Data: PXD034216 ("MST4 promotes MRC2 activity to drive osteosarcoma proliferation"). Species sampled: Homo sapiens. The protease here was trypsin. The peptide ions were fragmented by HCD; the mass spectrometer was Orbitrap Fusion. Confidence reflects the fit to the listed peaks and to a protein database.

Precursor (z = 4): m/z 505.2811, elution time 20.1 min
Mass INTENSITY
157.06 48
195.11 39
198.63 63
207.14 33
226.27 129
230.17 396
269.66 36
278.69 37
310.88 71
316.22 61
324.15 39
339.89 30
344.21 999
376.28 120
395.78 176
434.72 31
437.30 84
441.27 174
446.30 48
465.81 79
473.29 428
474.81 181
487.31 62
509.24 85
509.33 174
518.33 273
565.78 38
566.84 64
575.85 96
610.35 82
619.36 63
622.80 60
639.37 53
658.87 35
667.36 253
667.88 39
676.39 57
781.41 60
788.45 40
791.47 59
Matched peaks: 376.28 y1, 395.78 y3²⁺, 446.30 y4²⁺, 474.81 y5²⁺, 518.33 y6²⁺, 575.85 y7²⁺, 619.36 y8²⁺, 676.39 y9²⁺, 344.21 b1, 441.27 b2, 667.36 b4, 781.41 b5, 437.30 y4-H2O²⁺, 465.81 y5-H2O²⁺, 509.33 y6-H2O²⁺, 566.84 y7-H2O²⁺, 610.35 y8-H2O²⁺, 316.22 a1, 639.37 a4, 195.11 int(PP), 324.15 int(PPE), 230.17 tag ion
First choice: (+229.16)-NPPENSDSGTGK(+229.16)K(+229.16), secure, 99%
Mods: a TMT 6/10/11-plex tag on the N-terminus, a TMT 6/10/11-plex tag on K12 and a TMT 6/10/11-plex tag on K13 | Monoisotopic mass: 2017.1049 Da | Explained intensity: 73% | Source protein: Eukaryotic translation initiation factor 5 (EIF5, P55010) | Protein positions: 144-156 | Taxon: Homo sapiens | Measured neutral mass: 2017.095 Da